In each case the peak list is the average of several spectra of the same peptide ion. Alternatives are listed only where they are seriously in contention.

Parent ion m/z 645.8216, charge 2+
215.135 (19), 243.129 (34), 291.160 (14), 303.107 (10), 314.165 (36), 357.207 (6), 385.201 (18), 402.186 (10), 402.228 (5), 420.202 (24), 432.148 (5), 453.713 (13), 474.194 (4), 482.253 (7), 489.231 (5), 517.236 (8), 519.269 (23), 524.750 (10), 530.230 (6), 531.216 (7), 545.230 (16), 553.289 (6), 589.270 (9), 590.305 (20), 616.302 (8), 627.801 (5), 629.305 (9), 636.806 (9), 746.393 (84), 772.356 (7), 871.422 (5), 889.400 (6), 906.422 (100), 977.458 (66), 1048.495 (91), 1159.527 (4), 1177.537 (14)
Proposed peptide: LEAAC(cam)VGAVESGK (almost certain, 99%)
Mods: carbamidomethylation on C5 | Formula: C53H91N15O20S | Residues whose order the peaks leave open: V6-G7, S11-K13
Fragment ions:
215.135 19 a2
243.129 34 b2
291.160 14 y3
303.107 10 internal-AAC(cam)
314.165 36 b3
357.207 6 a4
385.201 18 b4
402.186 10 y4-H2O
402.228 5 unassigned
420.202 24 y4
432.148 5 internal-EAAC(cam)
453.713 13 y9^2
474.194 4 unassigned
482.253 7 unassigned
489.231 5 y10^2
517.236 8 a5
519.269 23 y5
524.750 10 y11^2
530.230 6 unassigned
531.216 7 unassigned
545.230 16 b5
553.289 6 unassigned
589.270 9 y12^2
590.305 20 y6
616.302 8 unassigned
627.801 5 unassigned
629.305 9 unassigned
636.806 9 prec-H2O^2
746.393 84 y8
772.356 7 b8
871.422 5 b9
889.400 6 y9-NH3
906.422 100 y9
977.458 66 y10
1048.495 91 y11
1159.527 4 y12-H2O
1177.537 14 y12

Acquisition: The sample was taken from Zea mays. The fragmentation method was CID.